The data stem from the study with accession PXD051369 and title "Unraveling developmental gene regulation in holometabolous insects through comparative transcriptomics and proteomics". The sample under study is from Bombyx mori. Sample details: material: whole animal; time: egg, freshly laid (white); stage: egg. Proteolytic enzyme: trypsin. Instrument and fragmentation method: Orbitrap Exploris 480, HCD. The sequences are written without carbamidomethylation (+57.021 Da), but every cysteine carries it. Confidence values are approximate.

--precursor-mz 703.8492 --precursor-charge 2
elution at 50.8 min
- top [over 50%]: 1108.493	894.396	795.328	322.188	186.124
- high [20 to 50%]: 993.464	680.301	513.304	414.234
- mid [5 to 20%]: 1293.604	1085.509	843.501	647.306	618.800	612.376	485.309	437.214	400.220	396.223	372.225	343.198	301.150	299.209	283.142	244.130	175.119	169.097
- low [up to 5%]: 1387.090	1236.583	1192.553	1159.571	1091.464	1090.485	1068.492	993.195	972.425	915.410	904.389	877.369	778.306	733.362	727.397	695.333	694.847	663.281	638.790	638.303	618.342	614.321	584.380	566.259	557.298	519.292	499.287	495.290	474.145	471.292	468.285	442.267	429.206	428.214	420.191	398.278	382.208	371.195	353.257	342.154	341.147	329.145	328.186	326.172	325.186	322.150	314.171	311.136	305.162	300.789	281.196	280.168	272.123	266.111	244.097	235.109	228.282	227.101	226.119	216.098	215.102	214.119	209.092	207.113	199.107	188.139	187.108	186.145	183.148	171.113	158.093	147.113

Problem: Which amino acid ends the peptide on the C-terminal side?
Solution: Arginine, R.

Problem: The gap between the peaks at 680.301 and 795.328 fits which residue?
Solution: Spacing 115.027 -> asparagine (N) with deamidation, residue mass 115.027.

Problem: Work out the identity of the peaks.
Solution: 158.09 (y1-NH3), 171.11 (b2), 175.12 (y1), 186.12 (internal GK), 187.11 (internal DV-CO), 215.10 (internal DV), 244.13 (internal KD), 281.20 (b3-H2O), 299.21 (b3), 301.15 (internal GKD), 305.16 (y2-NH3), 314.17 (internal DVV), 322.19 (y2), 329.15 (internal VN[Deamidated]N), 343.20 (internal KDV), 396.22 (b4-H2O), 400.22 (internal GKDV), 414.23 (b4), 420.19 (y3-NH3), 428.21 (internal VVN[Deamidated]N), 437.21 (y3), 442.27 (internal KDVV), 474.15 (internal N[Deamidated]NED), 485.31 (a5), 495.29 (b5-H2O), 513.30 (b5), 566.26 (y4), 584.38 (a6), 612.38 (b6), 618.80 (y10++), 638.30 (y11-H2O++), 638.79 (y11-NH3++), 647.31 (y11++), 663.28 (y5-NH3), 680.30 (y5), 694.85 (parent-H2O++), 695.33 (parent-NH3++), 727.40 (b7), 778.31 (y6-NH3), 795.33 (y6), 877.37 (y7-NH3), 894.40 (y7), 993.46 (y8), 1068.49 (b10-NH3), 1085.51 (b10), 1090.49 (y9-H2O), 1091.46 (y9-NH3), 1108.49 (y9), 1236.58 (y10), 1293.60 (y11)

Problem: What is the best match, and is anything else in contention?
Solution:
1) IGKDVVN[Deamidated]NEDFR (confidence 0.99)

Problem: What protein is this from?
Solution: 30K protein 15 (101746088, H9B448), residues 223 to 234; number of other genes with the same peptide: 1.

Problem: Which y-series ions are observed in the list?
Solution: y1, y2, y3, y4, y5, y6, y7, y8, y9, y10 and y11.